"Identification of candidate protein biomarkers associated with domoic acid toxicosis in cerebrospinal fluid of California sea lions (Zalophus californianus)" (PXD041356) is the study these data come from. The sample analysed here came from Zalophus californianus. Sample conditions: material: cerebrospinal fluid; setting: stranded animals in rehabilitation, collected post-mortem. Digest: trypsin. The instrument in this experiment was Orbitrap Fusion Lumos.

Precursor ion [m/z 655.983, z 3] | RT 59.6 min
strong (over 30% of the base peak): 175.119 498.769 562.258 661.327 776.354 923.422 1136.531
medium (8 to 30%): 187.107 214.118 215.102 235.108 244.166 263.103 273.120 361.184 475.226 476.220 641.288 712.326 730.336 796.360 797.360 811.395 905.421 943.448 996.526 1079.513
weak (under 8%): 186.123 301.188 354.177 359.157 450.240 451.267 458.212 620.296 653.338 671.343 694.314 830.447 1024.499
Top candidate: GTGGVDTAAVGGVFDVSNADR isolated at M+1 (90%)
PTMs: none; Elemental formula: C81H129N25O32; Explained intensity: 80%; Order taken from the database: G1-G4, V5-A9, A19-D20
Fragment ions: y1 = 175.119, VS internal = 187.107, GGV internal = 214.118, VD internal = 215.102, FD-CO internal = 235.108, FD internal = 263.103, b4 = 273.120, b5-H2O = 354.177, DTAA internal = 359.157, y3 = 361.184, y4 = 475.226, y5 = 562.258, b8-H2O = 641.288, y6 = 661.327, b9-H2O = 712.326, b9 = 730.336, y7 = 776.354, b10-H2O = 811.395, y8 = 923.422, b12 = 943.448, b13-H2O = 1024.499, y10 = 1079.513, y11 = 1136.531